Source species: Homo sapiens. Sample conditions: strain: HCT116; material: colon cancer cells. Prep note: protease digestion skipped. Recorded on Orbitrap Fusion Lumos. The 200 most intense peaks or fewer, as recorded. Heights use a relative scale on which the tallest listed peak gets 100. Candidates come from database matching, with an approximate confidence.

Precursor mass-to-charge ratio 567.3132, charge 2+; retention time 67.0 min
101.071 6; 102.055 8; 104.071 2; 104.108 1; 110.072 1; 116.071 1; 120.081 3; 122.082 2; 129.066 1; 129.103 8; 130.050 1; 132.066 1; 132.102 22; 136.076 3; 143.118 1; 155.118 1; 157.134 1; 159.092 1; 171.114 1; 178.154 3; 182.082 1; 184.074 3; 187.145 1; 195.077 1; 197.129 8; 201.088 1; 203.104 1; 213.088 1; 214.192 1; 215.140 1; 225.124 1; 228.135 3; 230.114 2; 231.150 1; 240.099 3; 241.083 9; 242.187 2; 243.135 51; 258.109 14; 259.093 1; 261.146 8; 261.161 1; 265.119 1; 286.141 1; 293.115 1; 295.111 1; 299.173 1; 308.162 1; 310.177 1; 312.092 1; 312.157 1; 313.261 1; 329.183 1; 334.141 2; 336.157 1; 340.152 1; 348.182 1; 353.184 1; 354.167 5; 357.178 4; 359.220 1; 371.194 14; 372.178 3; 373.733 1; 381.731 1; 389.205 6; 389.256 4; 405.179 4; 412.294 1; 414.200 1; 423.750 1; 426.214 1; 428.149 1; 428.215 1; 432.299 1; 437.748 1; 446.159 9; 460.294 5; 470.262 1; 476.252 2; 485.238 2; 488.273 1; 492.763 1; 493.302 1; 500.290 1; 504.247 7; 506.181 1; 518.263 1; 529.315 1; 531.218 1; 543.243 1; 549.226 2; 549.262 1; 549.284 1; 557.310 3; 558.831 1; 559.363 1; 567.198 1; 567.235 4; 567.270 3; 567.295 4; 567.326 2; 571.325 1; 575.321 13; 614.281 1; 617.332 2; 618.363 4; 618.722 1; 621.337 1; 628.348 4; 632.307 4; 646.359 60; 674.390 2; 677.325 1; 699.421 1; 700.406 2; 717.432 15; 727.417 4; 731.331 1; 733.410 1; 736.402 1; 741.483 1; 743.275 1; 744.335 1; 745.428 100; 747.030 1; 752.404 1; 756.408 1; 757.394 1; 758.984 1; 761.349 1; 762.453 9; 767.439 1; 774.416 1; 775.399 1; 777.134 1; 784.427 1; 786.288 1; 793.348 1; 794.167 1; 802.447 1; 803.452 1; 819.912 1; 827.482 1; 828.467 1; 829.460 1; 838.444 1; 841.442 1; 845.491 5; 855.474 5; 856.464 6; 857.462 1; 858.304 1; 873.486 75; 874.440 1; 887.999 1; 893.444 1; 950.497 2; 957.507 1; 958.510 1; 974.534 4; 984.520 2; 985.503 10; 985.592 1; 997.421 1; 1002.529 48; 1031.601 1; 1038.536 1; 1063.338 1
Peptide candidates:
1. KLFADAVQEL (99%)
PTMs: none | Elemental formula: C52H84N12O16 | Calculated mass: 1132.6128 Da | Matched intensity: 76% | Protein: DNA replication licensing factor MCM7 (MCM7, P33993) | Taxon: Homo sapiens | Precursor neutral mass: 1132.612 Da | Residues whose order the peaks leave open: K1-L2
Ion assignments: 132.102 y1; 261.146 y2; 389.205 y3; 488.273 y4; 242.187 b2; 389.256 b3; 460.294 b4; 575.321 b5; 646.359 b6; 745.428 b7; 873.486 b8; 1002.529 b9; 243.135 y2-H2O; 371.194 y3-H2O; 372.178 y3-NH3; 470.262 y4-H2O; 874.440 y8-H2O; 557.310 b5-H2O; 628.348 b6-H2O; 727.417 b7-H2O; 855.474 b8-H2O; 856.464 b8-NH3; 984.520 b9-H2O; 985.503 b9-NH3; 492.763 b9-H2O++; 214.192 a2; 432.299 a4; 618.363 a6; 717.432 a7; 845.491 a8; 974.534 a9; 143.118 int AV-CO; 171.114 int AV; 228.135 int VQ; 230.114 int QE-CO; 240.099 int QE-H2O; 258.109 int QE; 261.161 int LF; 286.141 int DAV; 299.173 int AVQ; 334.141 int FAD; 357.178 int VQE; 405.179 int FADA; 414.200 int DAVQ; 428.215 int AVQE; 101.071 Imm-Q; 102.055 Imm-E; 120.081 Imm-F; 857.462 b8-NH3 13C